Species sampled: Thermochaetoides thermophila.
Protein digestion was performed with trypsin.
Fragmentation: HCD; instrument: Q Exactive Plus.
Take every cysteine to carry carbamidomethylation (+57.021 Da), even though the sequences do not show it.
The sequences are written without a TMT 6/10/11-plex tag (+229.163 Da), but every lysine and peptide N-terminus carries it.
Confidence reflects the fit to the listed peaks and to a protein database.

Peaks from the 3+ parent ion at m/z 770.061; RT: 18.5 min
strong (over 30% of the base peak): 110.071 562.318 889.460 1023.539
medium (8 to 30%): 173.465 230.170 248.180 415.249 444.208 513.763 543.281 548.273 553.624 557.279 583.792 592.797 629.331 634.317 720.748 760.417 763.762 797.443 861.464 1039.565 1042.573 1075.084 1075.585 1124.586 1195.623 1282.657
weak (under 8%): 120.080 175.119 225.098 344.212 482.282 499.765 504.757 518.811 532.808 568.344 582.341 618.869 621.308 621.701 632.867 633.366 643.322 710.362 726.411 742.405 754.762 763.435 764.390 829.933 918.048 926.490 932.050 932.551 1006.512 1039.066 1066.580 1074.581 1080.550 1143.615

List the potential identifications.
#1 NAFPTEHSATPEAMIAHVR [99%]

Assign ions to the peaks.
110.071 immonium H; 120.080 immonium F; 175.119 y1+; 225.098 internal-HS; 230.170 whole tag; 344.212 b1+; 415.249 b2+; 482.282 y4+; 504.757 b7-H2O++; 513.763 b7++; 548.273 b8-H2O++; 557.279 b8++; 562.318 b3+; 583.792 b9-H2O++; 592.797 b9++; 634.317 b10-H2O++; 643.322 b10++; 710.362 y13++; 726.411 y6+; 742.405 b5-H2O+; 760.417 b5+; 764.390 precursor-NH3+++; 797.443 y7+; 861.464 a6+; 889.460 b6+; 926.490 y8+; 1006.512 y9-NH3+; 1023.539 y9+; 1124.586 y10+; 1195.623 y11+; 1282.657 y12+